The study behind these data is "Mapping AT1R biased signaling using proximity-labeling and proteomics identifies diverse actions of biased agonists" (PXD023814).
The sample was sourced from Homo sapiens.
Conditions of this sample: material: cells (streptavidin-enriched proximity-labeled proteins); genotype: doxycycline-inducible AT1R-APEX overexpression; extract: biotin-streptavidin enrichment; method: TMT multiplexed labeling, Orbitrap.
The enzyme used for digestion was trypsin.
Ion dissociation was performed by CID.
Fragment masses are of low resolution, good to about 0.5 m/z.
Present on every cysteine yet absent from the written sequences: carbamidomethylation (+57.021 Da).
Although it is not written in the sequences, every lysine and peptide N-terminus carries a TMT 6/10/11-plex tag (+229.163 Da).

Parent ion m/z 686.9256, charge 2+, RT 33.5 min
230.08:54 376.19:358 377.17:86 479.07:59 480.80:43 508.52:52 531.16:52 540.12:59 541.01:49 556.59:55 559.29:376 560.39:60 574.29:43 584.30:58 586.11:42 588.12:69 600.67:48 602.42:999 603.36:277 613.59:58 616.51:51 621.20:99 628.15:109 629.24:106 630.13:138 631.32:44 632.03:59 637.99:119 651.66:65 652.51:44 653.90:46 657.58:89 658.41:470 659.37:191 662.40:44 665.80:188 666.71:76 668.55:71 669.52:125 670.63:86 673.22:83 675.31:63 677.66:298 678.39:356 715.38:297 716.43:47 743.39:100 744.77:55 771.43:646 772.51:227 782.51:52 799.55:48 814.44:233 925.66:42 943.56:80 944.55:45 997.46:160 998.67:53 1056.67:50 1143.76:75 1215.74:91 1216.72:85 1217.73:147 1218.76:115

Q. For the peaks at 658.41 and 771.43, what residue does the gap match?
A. The residue mass of leucine or isoleucine (L/I) is 113.08, which matches the gap of 113.02.

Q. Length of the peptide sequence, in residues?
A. 8 residues in total.

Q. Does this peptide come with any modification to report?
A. No modification to report.

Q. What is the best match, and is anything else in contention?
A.
1. SLEVIPEK: 0.99

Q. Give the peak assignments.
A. {"y1": 376.19, "y1 iso1": 377.17, "b3": 559.29, "b3 iso1": 560.39, "y3-H2O": 584.30, "y3": 602.42, "y3 iso1": 603.36, "b4": 658.41, "b4 iso1": 659.37, "y4": 715.38, "y4 iso1": 716.43, "a5": 743.39, "b5": 771.43, "b5 iso1": 772.51, "y5": 814.44, "y6": 943.56, "y6 iso1": 944.55, "b7": 997.46, "y7": 1056.67}